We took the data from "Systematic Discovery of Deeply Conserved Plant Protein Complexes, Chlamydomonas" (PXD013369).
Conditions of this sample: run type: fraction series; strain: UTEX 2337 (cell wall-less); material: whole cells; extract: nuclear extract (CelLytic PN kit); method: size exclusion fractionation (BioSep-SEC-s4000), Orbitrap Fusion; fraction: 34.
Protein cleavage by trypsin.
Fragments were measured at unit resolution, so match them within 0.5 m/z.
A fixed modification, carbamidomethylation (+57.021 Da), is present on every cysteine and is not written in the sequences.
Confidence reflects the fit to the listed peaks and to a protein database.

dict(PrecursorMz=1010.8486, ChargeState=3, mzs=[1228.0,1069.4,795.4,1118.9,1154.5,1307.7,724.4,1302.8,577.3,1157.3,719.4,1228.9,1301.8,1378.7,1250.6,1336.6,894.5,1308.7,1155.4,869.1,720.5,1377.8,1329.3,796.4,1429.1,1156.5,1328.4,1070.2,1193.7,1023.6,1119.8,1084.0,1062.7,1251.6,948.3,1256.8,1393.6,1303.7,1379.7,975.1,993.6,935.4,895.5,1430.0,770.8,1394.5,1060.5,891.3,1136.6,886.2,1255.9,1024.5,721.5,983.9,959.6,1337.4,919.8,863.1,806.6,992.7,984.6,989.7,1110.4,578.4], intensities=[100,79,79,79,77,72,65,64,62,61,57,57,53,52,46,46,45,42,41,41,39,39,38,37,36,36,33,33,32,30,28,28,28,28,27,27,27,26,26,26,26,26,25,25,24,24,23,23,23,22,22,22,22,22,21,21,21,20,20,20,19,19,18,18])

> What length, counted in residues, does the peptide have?
It has 31 residues.

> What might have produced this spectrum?
YLEGGAKPVVAAVQGVALGGGLEVAM(+15.99)GCNAR (high)

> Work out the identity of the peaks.
577.3 -> y(5), 578.4 -> y(5) iso1, 719.4 -> b(7), 724.4 -> y(6), 770.8 -> b(16)++, 795.4 -> y(7), 796.4 -> y(7) iso1, 891.3 -> b(19)++, 894.5 -> y(8), 895.5 -> y(8) iso1, 919.8 -> b(20)++, 948.3 -> b(21)++, 1023.6 -> y(9), 1024.5 -> y(9) iso1, 1069.4 -> b(23)++, 1118.9 -> b(24)++, 1136.6 -> y(10), 1154.5 -> b(25)++, 1193.7 -> y(11), 1228.0 -> b(26)++, 1250.6 -> y(12), 1251.6 -> y(12) iso1, 1307.7 -> y(13), 1308.7 -> y(13) iso1, 1336.6 -> b(28)++, 1377.8 -> y(29)++, 1393.6 -> b(29)++, 1429.1 -> b(30)++

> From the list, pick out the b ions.
b7, b16, b19, b20, b21, b23, b24, b25, b26, b28, b29 and b30.

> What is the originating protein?
Uncharacterized protein (CHLRE_16g695050v5, A0A2K3CS97), residues 93 to 123.

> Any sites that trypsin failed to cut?
None.

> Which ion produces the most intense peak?
Ion b(26)++ is the peak at m/z 1228.0: the first 26 residues (YLEGGAKPVVAAVQGVALGGGLEVAM), charge 2+.